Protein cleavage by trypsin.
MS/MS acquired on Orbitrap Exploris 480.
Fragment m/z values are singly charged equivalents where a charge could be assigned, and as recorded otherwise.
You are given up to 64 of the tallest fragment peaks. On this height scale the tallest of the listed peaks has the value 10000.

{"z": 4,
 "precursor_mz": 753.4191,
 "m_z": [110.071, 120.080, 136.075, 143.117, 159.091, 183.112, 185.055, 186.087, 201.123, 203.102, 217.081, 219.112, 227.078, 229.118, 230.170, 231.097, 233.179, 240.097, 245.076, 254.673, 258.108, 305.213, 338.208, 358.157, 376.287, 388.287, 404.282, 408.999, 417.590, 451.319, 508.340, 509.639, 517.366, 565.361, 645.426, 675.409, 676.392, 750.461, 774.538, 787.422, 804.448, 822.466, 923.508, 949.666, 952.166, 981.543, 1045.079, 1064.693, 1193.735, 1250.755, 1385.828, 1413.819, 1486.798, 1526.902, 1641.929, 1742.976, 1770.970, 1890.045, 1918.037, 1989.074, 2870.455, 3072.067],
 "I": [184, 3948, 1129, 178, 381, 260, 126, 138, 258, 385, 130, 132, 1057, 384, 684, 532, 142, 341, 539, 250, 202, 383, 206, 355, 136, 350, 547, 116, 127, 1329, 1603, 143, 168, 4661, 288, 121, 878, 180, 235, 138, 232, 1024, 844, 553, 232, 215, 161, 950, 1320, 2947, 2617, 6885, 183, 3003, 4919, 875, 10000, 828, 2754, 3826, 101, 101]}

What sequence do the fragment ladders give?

From precursor m/z 753.4191 and charge 4+, the neutral mass comes to 3009.647 Da.

We read the y series from the C-terminus, starting from water plus a proton (19.018):
y1 451.319: +432.301 = K(+304.21)
y2 508.340: +57.021 = G
y3 565.361: +57.021 = G
y5 822.466: +257.105 = maybe A + W, or E + Q; order not shown
y6 923.508: +101.042 = T
MH+ minus the last y ion: 2087.15 = a gap, not read here

In the b series, reading runs from the N-terminus and begins at a proton (1.007):
b1 404.282: +403.275 = V with the terminal +304.21
b2 517.366: +113.084 = L/I
b3 949.666: +432.300 = K(+304.21)
b4 1064.693: +115.027 = D
b5 1193.735: +129.042 = E
b6 1250.755: +57.020 = G
b7 1413.819: +163.064 = Y
b8 1526.902: +113.083 = L/I
b9 1641.929: +115.027 = D
b10 1770.970: +129.041 = E
b11 1918.037: +147.067 = F
b12 1989.074: +71.037 = A

Between the cleavages of b 1989.074 and y 923.508, by the precursor mass: 99.08 = V

So far the sequence reads [TMTpro]-VLK[TMTpro]DEGYLDEFAVT[257.105]GGK[TMTpro], with masses in place of the unread parts. L is written for L/I.

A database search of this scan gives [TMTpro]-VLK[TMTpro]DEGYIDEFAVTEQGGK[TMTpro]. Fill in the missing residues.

EQ weighs 257.101, for the gap of 257.105.
The whole peptide comes to 3009.648 Da, against 3009.647 measured.

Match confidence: 0.99
Peak assignments: 1770.970 -> b10, 1413.819 -> b7, 1641.929 -> b9, 565.361 -> y3, 120.080 -> immonium F, 1989.074 -> b12, 1526.902 -> b8, 1250.755 -> b6, 1918.037 -> b11, 1385.828 -> a7, 508.340 -> y2, 451.319 -> y1, 1193.735 -> b5, 136.075 -> immonium Y, 822.466 -> y5, 1064.693 -> b4, 676.392 -> y4-NH3, 1742.976 -> a10, 923.508 -> y6, 1890.045 -> a11, 949.666 -> b3, 404.282 -> b1, 245.076 -> internal-DE, 231.097 -> internal-TE, 203.102 -> internal-TE-CO, 229.118 -> internal-ID, 305.213 -> intact tag, 358.157 -> internal-IDE, 240.097 -> internal-EQ-H2O, 183.112 -> internal-VT-H2O, 201.123 -> internal-VT, 254.673 -> y2^2, 804.448 -> y5-H2O, 258.108 -> internal-EQ, 517.366 -> b2, 186.087 -> internal-QG, 376.287 -> a1, 219.112 -> internal-FA, 217.081 -> internal-DE-CO, 675.409 -> y4-H2O